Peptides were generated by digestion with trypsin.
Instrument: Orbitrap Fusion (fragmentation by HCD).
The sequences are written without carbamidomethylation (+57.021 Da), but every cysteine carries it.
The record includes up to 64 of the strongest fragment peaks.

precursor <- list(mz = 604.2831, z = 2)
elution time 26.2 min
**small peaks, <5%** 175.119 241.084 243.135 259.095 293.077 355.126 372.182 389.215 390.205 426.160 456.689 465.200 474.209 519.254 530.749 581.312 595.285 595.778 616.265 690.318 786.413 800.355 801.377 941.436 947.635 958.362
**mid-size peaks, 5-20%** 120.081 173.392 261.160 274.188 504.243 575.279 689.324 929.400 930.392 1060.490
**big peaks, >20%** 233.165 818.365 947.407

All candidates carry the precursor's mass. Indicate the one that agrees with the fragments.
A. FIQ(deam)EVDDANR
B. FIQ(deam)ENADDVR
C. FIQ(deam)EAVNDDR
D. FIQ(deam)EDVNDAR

B - FIQ(deam)ENADDVR. How many b and y ions match? 10 for A, 13 for B, 10 for C and 10 for D.

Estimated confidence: confident
Marked peaks: 120.081 (Imm-F); 175.119 (y1); 233.165 (a2); 241.084 (Q(deam)E-H2O internal); 243.135 (IQ(deam) internal); 259.095 (Q(deam)E internal); 261.160 (b2); 274.188 (y2); 389.215 (y3); 390.205 (b3); 465.200 (y8-H2O++); 474.209 (y8++); 504.243 (y4); 530.749 (y9++); 575.279 (y5); 595.285 (precursor-H2O++); 595.778 (precursor-NH3++); 616.265 (b5-NH3); 689.324 (y6); 800.355 (y7-H2O); 818.365 (y7); 929.400 (y8-H2O); 947.407 (y8); 1060.490 (y9)